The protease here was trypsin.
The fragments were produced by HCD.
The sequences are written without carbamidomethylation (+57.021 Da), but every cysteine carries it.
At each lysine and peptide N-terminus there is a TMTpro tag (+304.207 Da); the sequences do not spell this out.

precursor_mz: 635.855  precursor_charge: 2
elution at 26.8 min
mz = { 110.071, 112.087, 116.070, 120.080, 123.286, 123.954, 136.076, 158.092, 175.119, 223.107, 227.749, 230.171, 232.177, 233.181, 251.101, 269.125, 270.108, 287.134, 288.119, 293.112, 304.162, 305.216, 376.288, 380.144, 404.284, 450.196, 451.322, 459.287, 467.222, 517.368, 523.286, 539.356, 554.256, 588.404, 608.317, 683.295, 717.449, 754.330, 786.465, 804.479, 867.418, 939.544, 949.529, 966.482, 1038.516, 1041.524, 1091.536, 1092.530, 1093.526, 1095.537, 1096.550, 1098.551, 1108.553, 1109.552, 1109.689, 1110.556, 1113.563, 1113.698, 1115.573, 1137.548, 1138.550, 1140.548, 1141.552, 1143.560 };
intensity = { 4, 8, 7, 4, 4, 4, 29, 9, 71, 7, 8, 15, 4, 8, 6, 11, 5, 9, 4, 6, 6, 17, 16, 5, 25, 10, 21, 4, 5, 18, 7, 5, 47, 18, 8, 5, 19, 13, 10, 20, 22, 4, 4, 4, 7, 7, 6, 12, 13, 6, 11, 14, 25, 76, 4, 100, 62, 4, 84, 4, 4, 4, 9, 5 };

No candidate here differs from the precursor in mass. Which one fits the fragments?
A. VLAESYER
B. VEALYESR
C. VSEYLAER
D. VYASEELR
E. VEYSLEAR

Option A, VLAESYER.

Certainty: very strong, 99%
Assigned peaks: 175.119 y1+, 304.162 y2+, 467.222 y3+, 554.256 y4+, 683.295 y5+, 754.330 y6+, 867.418 y7+, 404.284 b1+, 517.368 b2+, 588.404 b3+, 717.449 b4+, 804.479 b5+, 158.092 y1-NH3+, 287.134 y2-NH3+, 450.196 y3-NH3+, 786.465 b5-H2O+, 949.529 b6-H2O+, 376.288 a1+, 270.108 internal-AES-H2O, 288.119 internal-AES, 380.144 internal-ESY, 112.087 imm(R-NH3), 136.076 imm(Y), 305.216 intact tag